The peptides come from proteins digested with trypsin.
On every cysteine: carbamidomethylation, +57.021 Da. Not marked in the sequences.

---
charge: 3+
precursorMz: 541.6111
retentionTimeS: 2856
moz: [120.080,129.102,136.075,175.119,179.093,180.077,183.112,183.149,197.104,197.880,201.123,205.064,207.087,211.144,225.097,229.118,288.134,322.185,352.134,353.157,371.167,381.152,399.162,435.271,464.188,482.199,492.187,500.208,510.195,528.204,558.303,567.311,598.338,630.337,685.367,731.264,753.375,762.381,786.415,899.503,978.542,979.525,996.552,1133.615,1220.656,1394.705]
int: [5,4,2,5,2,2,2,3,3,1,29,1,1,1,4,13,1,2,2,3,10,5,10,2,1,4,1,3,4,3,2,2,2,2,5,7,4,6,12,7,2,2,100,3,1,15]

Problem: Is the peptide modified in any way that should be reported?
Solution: No, none.

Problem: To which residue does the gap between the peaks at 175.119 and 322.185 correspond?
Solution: Spacing 147.066 -> phenylalanine (F), residue mass 147.068.

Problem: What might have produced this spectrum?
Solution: VESSSHPLTSYLFR
ID confidence: 0.99

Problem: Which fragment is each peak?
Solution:
* 120.080 = immonium F
* 136.075 = immonium Y
* 175.119 = y1
* 183.149 = PL-CO internal
* 197.104 = SH-CO internal
* 201.123 = a2
* 207.087 = SH-H2O internal
* 211.144 = PL internal
* 225.097 = SH internal
* 229.118 = b2
* 322.185 = y2
* 399.162 = SSSH internal
* 435.271 = y3
* 558.303 = y9-H2O^2
* 567.311 = y9^2
* 598.338 = y4
* 685.367 = y5
* 753.375 = y13-H2O^2
* 762.381 = y13^2
* 786.415 = y6
* 899.503 = y7
* 978.542 = y8-H2O
* 979.525 = y8-NH3
* 996.552 = y8
* 1133.615 = y9
* 1220.656 = y10
* 1394.705 = y12